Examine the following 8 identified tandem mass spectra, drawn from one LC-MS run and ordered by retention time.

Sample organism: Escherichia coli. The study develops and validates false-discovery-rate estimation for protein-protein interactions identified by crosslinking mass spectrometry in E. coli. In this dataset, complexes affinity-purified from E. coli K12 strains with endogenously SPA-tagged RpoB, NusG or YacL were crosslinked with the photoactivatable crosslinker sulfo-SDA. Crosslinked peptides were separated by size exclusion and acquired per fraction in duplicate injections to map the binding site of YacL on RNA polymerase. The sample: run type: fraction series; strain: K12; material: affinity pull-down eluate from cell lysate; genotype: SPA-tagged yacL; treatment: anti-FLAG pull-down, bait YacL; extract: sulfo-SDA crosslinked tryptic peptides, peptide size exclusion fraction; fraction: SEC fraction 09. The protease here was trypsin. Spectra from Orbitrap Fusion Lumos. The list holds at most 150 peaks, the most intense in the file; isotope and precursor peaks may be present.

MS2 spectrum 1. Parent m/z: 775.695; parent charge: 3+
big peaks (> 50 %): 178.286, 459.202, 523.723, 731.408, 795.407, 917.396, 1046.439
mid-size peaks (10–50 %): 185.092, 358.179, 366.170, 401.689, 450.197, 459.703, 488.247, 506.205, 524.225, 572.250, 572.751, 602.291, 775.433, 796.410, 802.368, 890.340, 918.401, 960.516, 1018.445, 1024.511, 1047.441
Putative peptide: RHGHNEADEPSATQPLM[Oxidation]YQK (fairly confident)
Modified residues: oxidation on M17
Order not fixed by the main ion series: R1-H4, S11-A12, T13-Q14, P15-K20
Assigned peaks: y6 795.407, y8 +TQ 1024.511, b4 488.247, b5 +N 602.291, b6 2+ +E 366.170, b7 +A 802.368, b7 2+ 401.689, b8 +D 917.396, b8 2+ 459.202, b9 +E 1046.439, b9 2+ 523.723, b10 2+ +P 572.250, y6-CH4SO 731.408, y8-CH4SO 960.516, b8-H2O 2+ 450.197, a9 1018.445, internal PS 185.092, internal PLM[Oxidation] 358.179, b8 2+ iso1 459.703, b9 2+ iso1 524.225, b10 2+ iso1 572.751, y6 iso1 796.410, b8 iso1 918.401, b9 iso1 1047.441

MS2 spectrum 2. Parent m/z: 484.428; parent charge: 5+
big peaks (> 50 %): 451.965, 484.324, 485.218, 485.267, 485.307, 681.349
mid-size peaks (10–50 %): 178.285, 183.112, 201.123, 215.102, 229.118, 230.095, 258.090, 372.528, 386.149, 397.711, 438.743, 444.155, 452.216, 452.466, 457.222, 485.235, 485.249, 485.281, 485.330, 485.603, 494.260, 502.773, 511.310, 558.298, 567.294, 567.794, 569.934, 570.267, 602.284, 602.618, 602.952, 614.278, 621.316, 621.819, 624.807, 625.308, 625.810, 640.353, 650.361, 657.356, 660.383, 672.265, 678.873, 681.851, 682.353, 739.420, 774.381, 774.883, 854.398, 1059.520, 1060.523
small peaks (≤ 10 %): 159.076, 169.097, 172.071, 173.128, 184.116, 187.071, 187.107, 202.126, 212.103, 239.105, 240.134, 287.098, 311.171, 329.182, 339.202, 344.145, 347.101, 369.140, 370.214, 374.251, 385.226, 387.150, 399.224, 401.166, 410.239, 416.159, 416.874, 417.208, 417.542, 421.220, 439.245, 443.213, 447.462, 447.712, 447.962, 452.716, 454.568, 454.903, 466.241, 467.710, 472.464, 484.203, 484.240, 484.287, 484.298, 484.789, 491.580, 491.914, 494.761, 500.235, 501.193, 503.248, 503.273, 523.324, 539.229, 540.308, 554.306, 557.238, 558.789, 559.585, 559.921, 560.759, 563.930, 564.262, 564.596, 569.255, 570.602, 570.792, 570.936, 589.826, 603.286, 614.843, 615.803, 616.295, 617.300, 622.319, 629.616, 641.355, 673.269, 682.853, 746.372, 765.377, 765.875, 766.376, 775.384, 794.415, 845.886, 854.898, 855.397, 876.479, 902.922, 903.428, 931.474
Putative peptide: VDLDGNPC[Carbamidomethyl]GELDEQHVEHARK (confident)
Modified residues: carbamidomethylation on C8
Order not fixed by the main ion series: V1-D2, L3-D4, G9-E10, A19-K21
Assigned peaks: y3 +ARK 374.251, y4 +H 511.310, y5 +E 640.353, y6 +V 739.420, y6 2+ 370.214, y7 +H 876.479, y7 2+ 438.743, y8 2+ +Q 502.773, y9 2+ +E 567.294, y10 2+ +D 624.807, y10 3+ 416.874, y11 2+ +L 681.349, y11 3+ 454.568, y13 2+ +GE 774.381, y14 2+ +C[Carbamidomethyl] 854.398, y14 3+ 569.934, y15 2+ +P 902.922, y15 3+ 602.284, b2 +VD 215.102, b4 +LD 443.213, b5 +G 500.235, b6 +N 614.278, y8-NH3 2+ 494.260, y10-H2O 2+ 615.803, y10-NH3 2+ 616.295, y13-H2O 2+ 765.377, y14-NH3 2+ 845.886, a2 187.107, internal DGN 287.098, internal DLD 344.145, internal C[Carbamidomethyl]GE 347.101, internal DLDG 401.166, internal PC[Carbamidomethyl]GE 444.155, internal PC[Carbamidomethyl]GEL 557.238, internal PC[Carbamidomethyl]GELD 672.265, y10 3+ iso1 417.208, y10 3+ iso2 417.542, y7 2+ iso1 439.245, y11 3+ iso1 454.903, y8-NH3 2+ iso1 494.761, y8 2+ iso1 503.273, y9 2+ iso1 567.794, y14 3+ iso1 570.267, y14 3+ iso2 570.602, y14 3+ iso3 570.936, y15 3+ iso1 602.618, y15 3+ iso2 602.952, y15 3+ iso3 603.286, y10 2+ iso1 625.308, y10 2+ iso2 625.810, y5 iso1 641.355, internal PC[Carbamidomethyl]GELD iso1 673.269, y11 2+ iso1 681.851, y11 2+ iso2 682.353, y11 2+ iso3 682.853, y13-H2O 2+ iso1 765.875, y13-H2O 2+ iso2 766.376, y13 2+ iso1 774.883, y13 2+ iso2 775.384, y14 2+ iso1 854.898, y14 2+ iso2 855.397, y15 2+ iso1 903.428

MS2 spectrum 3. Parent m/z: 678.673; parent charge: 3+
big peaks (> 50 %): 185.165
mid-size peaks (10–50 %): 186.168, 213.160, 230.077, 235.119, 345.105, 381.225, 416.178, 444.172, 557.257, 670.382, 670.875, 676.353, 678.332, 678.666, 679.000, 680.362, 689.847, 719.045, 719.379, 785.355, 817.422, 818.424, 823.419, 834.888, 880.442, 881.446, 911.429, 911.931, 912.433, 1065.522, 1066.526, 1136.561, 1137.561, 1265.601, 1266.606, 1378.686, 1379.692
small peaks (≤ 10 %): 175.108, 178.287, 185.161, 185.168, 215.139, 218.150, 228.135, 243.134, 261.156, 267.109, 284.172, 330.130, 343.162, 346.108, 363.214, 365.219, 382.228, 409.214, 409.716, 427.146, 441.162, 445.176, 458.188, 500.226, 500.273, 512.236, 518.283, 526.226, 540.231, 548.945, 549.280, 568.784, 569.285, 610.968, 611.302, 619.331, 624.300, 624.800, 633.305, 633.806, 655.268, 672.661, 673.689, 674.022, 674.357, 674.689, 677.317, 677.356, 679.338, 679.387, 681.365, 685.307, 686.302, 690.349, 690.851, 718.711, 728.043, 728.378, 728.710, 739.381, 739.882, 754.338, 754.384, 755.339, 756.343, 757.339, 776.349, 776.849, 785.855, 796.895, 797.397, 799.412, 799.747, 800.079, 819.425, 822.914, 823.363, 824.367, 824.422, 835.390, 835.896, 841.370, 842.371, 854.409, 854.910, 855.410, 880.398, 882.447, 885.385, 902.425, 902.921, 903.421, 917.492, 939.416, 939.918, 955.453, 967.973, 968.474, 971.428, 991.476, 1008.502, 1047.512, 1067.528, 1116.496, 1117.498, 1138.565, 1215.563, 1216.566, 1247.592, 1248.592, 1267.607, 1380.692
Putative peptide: VINDDVIEAGQGFGTHPHK (confident)
Modified residues: none
Order not fixed by the main ion series: H18-K19
Assigned peaks: y2 +HK 284.172, y3 +P 381.225, y4 +H 518.283, y5 +T 619.331, y6 +G 676.353, y7 +F 823.419, y8 +G 880.442, y9 +Q 1008.502, y10 +G 1065.522, y11 +A 1136.561, y11 2+ 568.784, y12 +E 1265.601, y12 2+ 633.305, y13 +I 1378.686, y13 2+ 689.847, y14 2+ +V 739.381, y15 2+ +D 796.895, y16 2+ +D 854.409, y17 2+ +N 911.429, y18 2+ +I 967.973, b2 +VI 213.160, b5 +NDD 557.257, y3-H2O 363.214, y4-H2O 500.273, y9-NH3 991.476, y10-H2O 1047.512, y12-H2O 1247.592, y12-H2O 2+ 624.300, y17-H2O 2+ 902.425, y17-NH3 2+ 902.921, b5-NH3 540.231, a2 185.165, internal IE-CO 215.139, internal IN 228.135, internal ND 230.077, internal HP 235.119, internal IE 243.134, internal DDV 330.130, internal IND 343.162, internal NDD 345.105, internal NDDV 444.172, internal INDD 458.188, a2 iso1 186.168, internal NDD iso1 346.108, y3 iso1 382.228, internal NDDV iso1 445.176, y11 2+ iso1 569.285, y12-H2O 2+ iso1 624.800, y12 2+ iso1 633.806, y6 iso1 677.356, y13 2+ iso1 690.349, y13 2+ iso2 690.851, y14 2+ iso1 739.882, y15 2+ iso1 797.397, y7 iso1 824.422, y16 2+ iso1 854.910, y16 2+ iso2 855.410, y8 iso1 881.446, y8 iso2 882.447, y17-NH3 2+ iso1 903.421, y17 2+ iso1 911.931, y17 2+ iso2 912.433, y18 2+ iso1 968.474, y10 iso1 1066.526, y10 iso2 1067.528, y11 iso1 1137.561, y11 iso2 1138.565, y12-H2O iso1 1248.592, y12 iso1 1266.606, y12 iso2 1267.607, y13 iso1 1379.692, y13 iso2 1380.692

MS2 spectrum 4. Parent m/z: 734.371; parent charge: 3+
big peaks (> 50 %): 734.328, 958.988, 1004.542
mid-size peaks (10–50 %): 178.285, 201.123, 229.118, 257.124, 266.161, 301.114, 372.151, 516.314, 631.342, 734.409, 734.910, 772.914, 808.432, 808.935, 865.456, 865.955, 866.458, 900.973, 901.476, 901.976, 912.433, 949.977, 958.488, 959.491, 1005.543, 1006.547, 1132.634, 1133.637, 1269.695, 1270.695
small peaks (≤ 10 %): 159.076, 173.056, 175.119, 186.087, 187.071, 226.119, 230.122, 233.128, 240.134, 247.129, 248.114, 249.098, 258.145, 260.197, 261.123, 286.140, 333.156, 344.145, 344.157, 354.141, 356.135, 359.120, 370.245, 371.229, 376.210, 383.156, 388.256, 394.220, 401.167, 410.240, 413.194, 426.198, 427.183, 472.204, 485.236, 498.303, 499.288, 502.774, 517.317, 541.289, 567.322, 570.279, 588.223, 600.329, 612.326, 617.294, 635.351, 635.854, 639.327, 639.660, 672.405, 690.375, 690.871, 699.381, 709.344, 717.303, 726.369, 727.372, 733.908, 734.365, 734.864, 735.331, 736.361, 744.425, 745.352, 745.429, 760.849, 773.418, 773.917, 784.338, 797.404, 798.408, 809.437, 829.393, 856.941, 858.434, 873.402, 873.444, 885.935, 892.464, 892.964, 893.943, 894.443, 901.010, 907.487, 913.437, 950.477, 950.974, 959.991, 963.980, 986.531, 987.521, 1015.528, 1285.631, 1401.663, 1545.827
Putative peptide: GDIDANAFQHKPYLDQQLK (confident)
Modified residues: none
Order not fixed by the main ion series: G1-D2, L18-K19
Assigned peaks: y2 +LK 260.197, y3 +Q 388.256, y4 +Q 516.314, y5 +D 631.342, y6 +L 744.425, y7 +Y 907.487, y8 +P 1004.542, y8 2+ 502.774, y9 +K 1132.634, y10 +H 1269.695, y10 2+ 635.351, y11 2+ +Q 699.381, y12 2+ +F 772.914, y13 2+ +A 808.432, y14 2+ +N 865.456, y15 2+ +A 900.973, y16 2+ +D 958.488, y16 3+ 639.327, b2 +GD 173.056, b3 +I 286.140, b4 +D 401.167, b5 +A 472.204, y3-H2O 370.245, y3-NH3 371.229, y4-H2O 498.303, y4-NH3 499.288, y8-H2O 986.531, y8-NH3 987.521, y11-H2O 2+ 690.375, y11-NH3 2+ 690.871, y14-NH3 2+ 856.941, y15-NH3 2+ 892.464, y16-NH3 2+ 949.977, b4-H2O 383.156, a3 258.145, internal DA-CO 159.076, internal AN 186.087, internal DA 187.071, internal DI-CO 201.123, internal DI 229.118, internal PY-CO 233.128, internal QQ 257.124, internal PY 261.123, internal HK 266.161, internal DAN 301.114, internal NAF 333.156, internal DID 344.145, internal DQQ 372.151, internal QHK 394.220, internal FQH 413.194, internal LDQQ 485.236, internal FQHK 541.289, internal PYLDQ 617.294, internal PYLDQQ 745.352, internal DI iso1 230.122, y4 iso1 517.317, y10 2+ iso1 635.854, y16 3+ iso1 639.660, y6 iso1 745.429, y12 2+ iso1 773.418, y12 2+ iso2 773.917, y13 2+ iso1 808.935, y13 2+ iso2 809.437, y14 2+ iso1 865.955, y14 2+ iso2 866.458, y15-NH3 2+ iso1 892.964, y15 2+ iso1 901.476, y15 2+ iso2 901.976, y16-NH3 2+ iso1 950.477, y16-NH3 2+ iso2 950.974, y16 2+ iso1 958.988, y16 2+ iso2 959.491, y16 2+ iso3 959.991, y8 iso1 1005.543, y8 iso2 1006.547, y9 iso1 1133.637, y10 iso1 1270.695

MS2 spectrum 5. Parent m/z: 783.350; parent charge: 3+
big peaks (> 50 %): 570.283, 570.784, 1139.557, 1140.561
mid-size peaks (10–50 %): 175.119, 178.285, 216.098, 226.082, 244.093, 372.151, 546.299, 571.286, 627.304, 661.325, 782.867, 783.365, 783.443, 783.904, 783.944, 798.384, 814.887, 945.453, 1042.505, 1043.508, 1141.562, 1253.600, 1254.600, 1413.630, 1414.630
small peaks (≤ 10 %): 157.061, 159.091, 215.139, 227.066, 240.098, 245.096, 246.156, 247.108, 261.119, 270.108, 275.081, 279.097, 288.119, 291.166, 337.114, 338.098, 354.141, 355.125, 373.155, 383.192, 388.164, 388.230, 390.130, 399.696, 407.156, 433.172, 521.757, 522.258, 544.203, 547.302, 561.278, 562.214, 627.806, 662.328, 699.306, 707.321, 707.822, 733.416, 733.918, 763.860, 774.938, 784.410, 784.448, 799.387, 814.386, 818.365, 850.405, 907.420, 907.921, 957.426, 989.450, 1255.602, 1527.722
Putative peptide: NEQYDATLC[Carbamidomethyl]NPPFHDSAAAAR (confident)
Modified residues: carbamidomethylation on C9
Order not fixed by the main ion series: N1-E2, D5-A6, S16-A17
Assigned peaks: y1 +R 175.119, y2 +A 246.156, y4 +AA 388.230, y6 +SA 546.299, y7 +D 661.325, y8 +H 798.384, y8 2+ 399.696, y9 +F 945.453, y10 +P 1042.505, y10 2+ 521.757, y11 +P 1139.557, y11 2+ 570.283, y12 +N 1253.600, y12 2+ 627.304, y13 +C[Carbamidomethyl] 1413.630, y13 2+ 707.321, y14 2+ +L 763.860, y15 2+ +T 814.386, y17 2+ +DA 907.420, b2 +NE 244.093, b3 +Q 372.151, y11-H2O 2+ 561.278, b2-H2O 226.082, b2-NH3 227.066, b3-H2O 354.141, b3-NH3 355.125, a2 216.098, internal TL 215.139, internal DAT-H2O 270.108, internal C[Carbamidomethyl]N 275.081, internal YD 279.097, internal DAT 288.119, internal LC[Carbamidomethyl]N 388.164, internal QYD 407.156, b2 iso1 245.096, b3 iso1 373.155, y10 2+ iso1 522.258, y6 iso1 547.302, y11 2+ iso1 570.784, y11 2+ iso2 571.286, y12 2+ iso1 627.806, y7 iso1 662.328, y13 2+ iso1 707.822, y8 iso1 799.387, y15 2+ iso1 814.887, y17 2+ iso1 907.921, y10 iso1 1043.508, y11 iso1 1140.561, y11 iso2 1141.562, y12 iso1 1254.600, y12 iso2 1255.602, y13 iso1 1414.630

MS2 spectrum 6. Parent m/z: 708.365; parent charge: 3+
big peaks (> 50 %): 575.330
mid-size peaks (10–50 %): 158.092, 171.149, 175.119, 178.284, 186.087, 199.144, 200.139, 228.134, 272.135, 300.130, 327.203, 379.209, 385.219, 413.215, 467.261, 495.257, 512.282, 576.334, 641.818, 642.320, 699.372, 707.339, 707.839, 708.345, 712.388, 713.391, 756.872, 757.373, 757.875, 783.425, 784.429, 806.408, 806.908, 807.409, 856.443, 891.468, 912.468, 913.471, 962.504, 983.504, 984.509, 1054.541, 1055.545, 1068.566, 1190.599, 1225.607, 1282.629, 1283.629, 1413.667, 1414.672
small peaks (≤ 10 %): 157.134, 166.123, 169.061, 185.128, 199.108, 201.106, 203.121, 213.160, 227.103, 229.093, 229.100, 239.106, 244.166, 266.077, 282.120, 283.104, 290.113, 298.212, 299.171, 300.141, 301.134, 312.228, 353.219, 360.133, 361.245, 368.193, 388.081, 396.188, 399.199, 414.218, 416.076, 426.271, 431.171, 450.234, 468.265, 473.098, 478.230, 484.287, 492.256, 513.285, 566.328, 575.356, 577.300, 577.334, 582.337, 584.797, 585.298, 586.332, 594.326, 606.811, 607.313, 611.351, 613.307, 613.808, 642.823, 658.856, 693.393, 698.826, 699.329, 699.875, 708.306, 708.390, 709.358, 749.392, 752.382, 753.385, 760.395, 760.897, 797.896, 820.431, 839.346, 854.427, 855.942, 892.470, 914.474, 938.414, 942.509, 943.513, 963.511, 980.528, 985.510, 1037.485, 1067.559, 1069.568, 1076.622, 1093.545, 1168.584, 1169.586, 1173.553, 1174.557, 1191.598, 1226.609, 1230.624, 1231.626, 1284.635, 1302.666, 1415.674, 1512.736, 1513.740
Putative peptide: NANLVVVMGGNAAEAHPVGFR (confident)
Modified residues: none
Order not fixed by the main ion series: N1-A2, P17-V18, G19-F20
Assigned peaks: y1 +R 175.119, y3 +GF 379.209, y5 +PV 575.330, y6 +H 712.388, y7 +A 783.425, y8 +E 912.468, y9 +A 983.504, y9 2+ 492.256, y10 +A 1054.541, y11 +N 1168.584, y11 2+ 584.797, y12 +G 1225.607, y12 2+ 613.307, y13 +G 1282.629, y13 2+ 641.818, y14 +M 1413.667, y15 +V 1512.736, y15 2+ 756.872, y16 2+ +V 806.408, y17 2+ +V 855.942, b2 +NA 186.087, b3 +N 300.130, b4 +L 413.215, b5 +V 512.282, b6 +V 611.351, y14-NH3 2+ 698.826, y16-NH3 2+ 797.896, b2-NH3 169.061, b3-H2O 282.120, b3-NH3 283.104, b4-NH3 396.188, b5-NH3 495.257, b6-NH3 594.326, b7-NH3 693.393, a2 158.092, a3 272.135, a4 385.219, a5 484.287, internal VV-CO 171.149, internal VV 199.144, internal NL-CO 200.139, internal LV 213.160, internal NL 228.134, internal GGN 229.093, internal VVV 298.212, internal ANL 299.171, internal LVV 312.228, internal NLV 327.203, internal MGGN 360.133, internal NLVV 426.271, b3 iso1 301.134, b4 iso1 414.218, b5 iso1 513.285, y5 iso1 576.334, y5 iso2 577.334, y11 2+ iso1 585.298, y12 2+ iso1 613.808, y13 2+ iso1 642.320, y13 2+ iso2 642.823, y14-NH3 2+ iso1 699.329, y6 iso1 713.391, y15 2+ iso1 757.373, y15 2+ iso2 757.875, y7 iso1 784.429, y16 2+ iso1 806.908, y16 2+ iso2 807.409, y17 2+ iso1 856.443, y8 iso1 913.471, y8 iso2 914.474, y9 iso1 984.509, y9 iso2 985.510, y10 iso1 1055.545, y11 iso1 1169.586, y12 iso1 1226.609, y13 iso1 1283.629, y13 iso2 1284.635, y14 iso1 1414.672, y14 iso2 1415.674, y15 iso1 1513.740

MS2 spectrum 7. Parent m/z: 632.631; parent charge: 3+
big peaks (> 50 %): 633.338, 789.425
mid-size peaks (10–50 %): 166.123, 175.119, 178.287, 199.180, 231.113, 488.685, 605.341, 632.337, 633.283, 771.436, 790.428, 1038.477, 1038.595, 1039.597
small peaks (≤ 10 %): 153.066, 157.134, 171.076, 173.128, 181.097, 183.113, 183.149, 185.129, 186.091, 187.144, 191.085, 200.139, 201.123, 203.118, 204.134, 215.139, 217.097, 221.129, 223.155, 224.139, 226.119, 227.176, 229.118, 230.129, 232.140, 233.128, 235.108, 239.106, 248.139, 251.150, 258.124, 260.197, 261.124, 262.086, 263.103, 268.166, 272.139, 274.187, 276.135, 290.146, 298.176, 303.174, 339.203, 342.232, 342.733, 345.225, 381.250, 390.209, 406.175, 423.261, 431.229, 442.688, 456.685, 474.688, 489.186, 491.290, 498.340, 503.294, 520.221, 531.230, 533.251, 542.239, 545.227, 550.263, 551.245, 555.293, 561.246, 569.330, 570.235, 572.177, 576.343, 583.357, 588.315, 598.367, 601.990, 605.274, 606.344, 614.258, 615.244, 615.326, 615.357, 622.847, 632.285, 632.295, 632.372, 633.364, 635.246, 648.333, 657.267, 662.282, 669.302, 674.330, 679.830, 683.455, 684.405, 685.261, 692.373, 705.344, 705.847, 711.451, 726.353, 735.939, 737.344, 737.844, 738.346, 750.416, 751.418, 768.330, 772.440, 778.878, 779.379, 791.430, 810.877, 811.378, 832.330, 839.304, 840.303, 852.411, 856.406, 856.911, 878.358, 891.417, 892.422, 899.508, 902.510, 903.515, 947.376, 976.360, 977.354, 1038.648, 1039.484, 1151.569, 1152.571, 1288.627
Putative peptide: QFFDDGM[Oxidation]HLPSPYGIR (confident)
Modified residues: oxidation on M7
Order not fixed by the main ion series: Q1-F2, D5-H8, P12-Y13, G14-I15
Assigned peaks: y1 +R 175.119, y3 +GI 345.225, y5 +PY 605.341, y5 2+ 303.174, y6 +S 692.373, y7 +P 789.425, y8 +L 902.510, y12 2+ 679.830, y13 2+ +D 737.344, y14 2+ +F 810.877, b2 +QF 276.135, y5-NH3 588.315, y13-CH4SO 2+ 705.344, y14-CH4SO 2+ 778.878, b2-H2O 258.124, b3-NH3 406.175, b4-H2O 520.221, b5-H2O 635.246, b7-H2O 839.304, b8-H2O 976.360, b8-NH3 977.354, b8-H2O 2+ 488.685, b9-H2O 2+ 545.227, a2 248.139, internal LPS 298.176, internal PYGI 431.229, b8-H2O 2+ iso1 489.186, y5 iso1 606.344, y13-CH4SO 2+ iso1 705.847, y13 2+ iso1 737.844, y13 2+ iso2 738.346, y7 iso1 790.428, y7 iso2 791.430, y14 2+ iso1 811.378, b7-H2O iso1 840.303, y8 iso1 903.515

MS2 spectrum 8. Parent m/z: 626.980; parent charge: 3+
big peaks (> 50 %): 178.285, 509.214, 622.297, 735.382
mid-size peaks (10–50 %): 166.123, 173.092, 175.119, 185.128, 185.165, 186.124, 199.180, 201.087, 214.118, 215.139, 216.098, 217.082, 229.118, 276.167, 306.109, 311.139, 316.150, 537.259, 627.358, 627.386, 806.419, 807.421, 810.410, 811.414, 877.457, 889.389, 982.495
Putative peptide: SQDTTLNELAALLSC[Carbamidomethyl]SR (confident)
Modified residues: carbamidomethylation on C15
Order not fixed by the main ion series: S1-Q2, D3-E8, S14-S16
Assigned peaks: y1 +R 175.119, y4 +SC[Carbamidomethyl]S 509.214, y5 +L 622.297, y6 +L 735.382, y7 +A 806.419, y8 +A 877.457, b2 +SQ 216.098, b8 889.389, internal LA 185.128, internal TL 215.139, internal DT 217.082, y7 iso1 807.421